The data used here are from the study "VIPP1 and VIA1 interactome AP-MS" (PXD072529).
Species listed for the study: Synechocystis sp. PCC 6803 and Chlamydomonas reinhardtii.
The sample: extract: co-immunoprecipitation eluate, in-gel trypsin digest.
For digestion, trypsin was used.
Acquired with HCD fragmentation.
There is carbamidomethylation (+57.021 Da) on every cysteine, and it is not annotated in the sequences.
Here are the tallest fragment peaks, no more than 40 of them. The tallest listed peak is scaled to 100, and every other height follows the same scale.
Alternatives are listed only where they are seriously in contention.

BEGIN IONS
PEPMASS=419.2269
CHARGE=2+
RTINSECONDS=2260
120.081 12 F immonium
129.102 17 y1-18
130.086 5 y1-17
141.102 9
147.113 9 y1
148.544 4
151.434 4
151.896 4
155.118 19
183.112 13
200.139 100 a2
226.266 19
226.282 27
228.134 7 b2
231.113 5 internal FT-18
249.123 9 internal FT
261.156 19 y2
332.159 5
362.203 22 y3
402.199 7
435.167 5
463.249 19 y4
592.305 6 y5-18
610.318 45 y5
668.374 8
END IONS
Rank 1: NIFTTNK (prob. 99%)
Calculated mass: 836.4392 Da; Intensity explained: 69%; Backbone bonds with an ion: 5 of 6; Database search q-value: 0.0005; Protein's organism: Chlamydomonas reinhardtii; Residues whose order the peaks leave open: N1-I2